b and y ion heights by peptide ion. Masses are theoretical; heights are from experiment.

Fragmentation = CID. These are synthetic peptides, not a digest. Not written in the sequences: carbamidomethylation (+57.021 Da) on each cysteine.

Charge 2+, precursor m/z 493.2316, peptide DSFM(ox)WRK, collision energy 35
• peak_mz 435.72 | rel 100 | assignment y6 2+
• peak_mz 392.20 | rel 20 | assignment y5 2+
• peak_mz 636.33 | rel 10 | assignment y4
• peak_mz 839.35 | rel 6 | assignment b6
• peak_mz 783.40 | rel 4 | assignment y5
• peak_mz 303.21 | rel 2 | assignment y2
• peak_mz 318.67 | rel 2 | assignment y4 2+

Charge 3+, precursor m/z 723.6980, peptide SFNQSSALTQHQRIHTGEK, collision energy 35
• peak_mz 846.94 | rel 100 | assignment y15 2+
• peak_mz 968.53 | rel 98 | assignment y8
• peak_mz 803.43 | rel 57 | assignment y14 2+
• peak_mz 910.97 | rel 42 | assignment y16 2+
• peak_mz 759.91 | rel 21 | assignment y13 2+
• peak_mz 667.85 | rel 19 | assignment y11 2+
• peak_mz 553.30 | rel 7 | assignment y9 2+
• peak_mz 1011.99 | rel 7 | assignment b18 2+
• peak_mz 617.33 | rel 6 | assignment y10 2+
• peak_mz 477.21 | rel 5 | assignment b4
• peak_mz 484.77 | rel 5 | assignment y8 2+
• peak_mz 235.11 | rel 4 | assignment b2
• peak_mz 434.22 | rel 4 | assignment y4
• peak_mz 564.24 | rel 4 | assignment b5
• peak_mz 349.15 | rel 3 | assignment b3
• peak_mz 651.27 | rel 3 | assignment b6
• peak_mz 868.43 | rel 3 | assignment b15 2+
• peak_mz 571.28 | rel 2 | assignment y5
• peak_mz 799.91 | rel 2 | assignment b14 2+
• peak_mz 684.37 | rel 1 | assignment y6
• peak_mz 743.36 | rel 1 | assignment b13 2+
• peak_mz 835.39 | rel 1 | assignment b8
• peak_mz 1201.56 | rel 1 | assignment b11

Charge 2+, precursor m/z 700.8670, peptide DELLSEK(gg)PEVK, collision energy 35
• peak_mz 930.49 | rel 100 | assignment y7
• peak_mz 472.28 | rel 54 | assignment y4
• peak_mz 358.16 | rel 37 | assignment b3
• peak_mz 578.83 | rel 25 | assignment y9 2+
• peak_mz 714.41 | rel 25 | assignment y5
• peak_mz 245.08 | rel 24 | assignment b2
• peak_mz 1043.57 | rel 24 | assignment y8
• peak_mz 843.46 | rel 22 | assignment y6
• peak_mz 929.46 | rel 22 | assignment b7
• peak_mz 471.24 | rel 16 | assignment b4
• peak_mz 1254.62 | rel 13 | assignment b10
• peak_mz 522.29 | rel 11 | assignment y8 2+
• peak_mz 643.35 | rel 9 | assignment y10 2+
• peak_mz 246.18 | rel 8 | assignment y2
• peak_mz 687.32 | rel 8 | assignment b6
• peak_mz 558.28 | rel 7 | assignment b5
• peak_mz 1155.55 | rel 6 | assignment b9
• peak_mz 465.75 | rel 4 | assignment y7 2+
• peak_mz 1156.66 | rel 4 | assignment y9
• peak_mz 1026.51 | rel 2 | assignment b8
• peak_mz 375.22 | rel 1 | assignment y3
• peak_mz 422.23 | rel 1 | assignment y6 2+
• peak_mz 627.81 | rel 1 | assignment b10 2+

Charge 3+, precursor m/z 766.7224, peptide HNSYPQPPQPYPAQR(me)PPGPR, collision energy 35
• peak_mz 898.98 | rel 100 | assignment y16 2+
• peak_mz 1024.03 | rel 58 | assignment y18 2+
• peak_mz 786.43 | rel 34 | assignment y14 2+
• peak_mz 1081.05 | rel 27 | assignment y19 2+
• peak_mz 980.51 | rel 23 | assignment y17 2+
• peak_mz 727.32 | rel 9 | assignment b6
• peak_mz 502.20 | rel 8 | assignment b4
• peak_mz 252.11 | rel 7 | assignment b2
• peak_mz 625.34 | rel 7 | assignment y11 2+
• peak_mz 737.90 | rel 5 | assignment y13 2+
• peak_mz 739.35 | rel 3 | assignment b13 2+
• peak_mz 339.14 | rel 2 | assignment b3
• peak_mz 495.29 | rel 2 | assignment y9 2+
• peak_mz 523.30 | rel 2 | assignment y5
• peak_mz 525.24 | rel 2 | assignment b9 2+
• peak_mz 599.26 | rel 2 | assignment b5
• peak_mz 693.42 | rel 2 | assignment y6
• peak_mz 850.46 | rel 2 | assignment y15 2+
• peak_mz 888.43 | rel 2 | assignment b15 2+
• peak_mz 989.56 | rel 2 | assignment y9
• peak_mz 1049.48 | rel 2 | assignment b9
• peak_mz 347.21 | rel 1 | assignment y6 2+
• peak_mz 689.37 | rel 1 | assignment y12 2+
• peak_mz 1309.60 | rel 1 | assignment b11